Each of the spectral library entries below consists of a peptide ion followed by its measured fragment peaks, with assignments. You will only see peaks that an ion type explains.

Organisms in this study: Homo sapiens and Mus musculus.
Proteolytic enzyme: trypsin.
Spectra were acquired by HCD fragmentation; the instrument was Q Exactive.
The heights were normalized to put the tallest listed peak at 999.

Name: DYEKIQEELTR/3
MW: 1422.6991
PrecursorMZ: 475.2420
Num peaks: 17
101.0714 105 immonium Q
102.0553 117 immonium E
136.0758 429 immonium Y
175.1192 260 y1+
251.1026 999 a2+
276.1663 126 y2+
371.2294 99 internal EKI
389.2506 195 y3+
500.2839 82 y4-H2O+
508.7913 145 y8++
518.2941 200 y4+
564.3063 168 y9-H2O++
573.3124 154 y9++
647.3374 233 y5+
758.3680 86 y6-NH3+
775.3948 249 y6+
888.4802 296 y7+
Certainty: 0.99

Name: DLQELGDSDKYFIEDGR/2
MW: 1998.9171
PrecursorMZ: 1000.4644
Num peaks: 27
175.1189 550 y1+
201.1239 345 a2+
229.1178 311 b2+
232.1403 945 y2+
258.1083 414 internal QE
347.1669 209 y3+
357.1771 425 b3+
476.2097 371 y4+
486.2198 583 b4+
589.2973 192 y5+
736.3619 362 y6+
757.8621 226 y13++
758.3615 242 y13++ isotope
822.3795 178 y14++
822.8854 223 y14++ isotope
877.8979 267 y15-NH3++
886.4048 150 y15++
899.4223 268 y7+
942.9568 171 y16++
943.4529 238 y16++ isotope
1027.5115 228 y8+
1229.5801 384 y10+
1344.6090 240 y11+
1401.6327 999 y12+
1514.7013 424 y13+
1643.7526 277 y14+
1768.7958 155 b15+
Certainty: 0.99

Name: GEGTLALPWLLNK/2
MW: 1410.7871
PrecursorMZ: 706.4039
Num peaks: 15
102.0554 290 immonium E
129.1023 443 y1-H2O+
130.0866 263 y1-NH3+
147.1122 395 y1+
159.0764 207 a2+
187.0713 291 b2+
244.0927 184 b3+
261.1563 275 y2+
327.1287 182 b4-H2O+
374.2398 221 y3+
397.2235 248 internal LPW
770.4563 999 y6+
883.5399 312 y7+
954.5773 391 y8+
1067.6573 229 y9+
Certainty: 0.99

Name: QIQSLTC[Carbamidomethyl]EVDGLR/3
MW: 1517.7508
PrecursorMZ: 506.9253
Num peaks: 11
133.0432 341 immonium C(cam)
158.0927 238 y1-NH3+
175.1192 742 y1+
242.1505 194 b2+
288.2032 180 y2+
345.2250 516 y3+
439.2305 164 b4-H2O+
460.2519 999 y4+
559.3210 520 y5+
688.3653 237 y6+
848.3923 173 y7+
Certainty: 0.99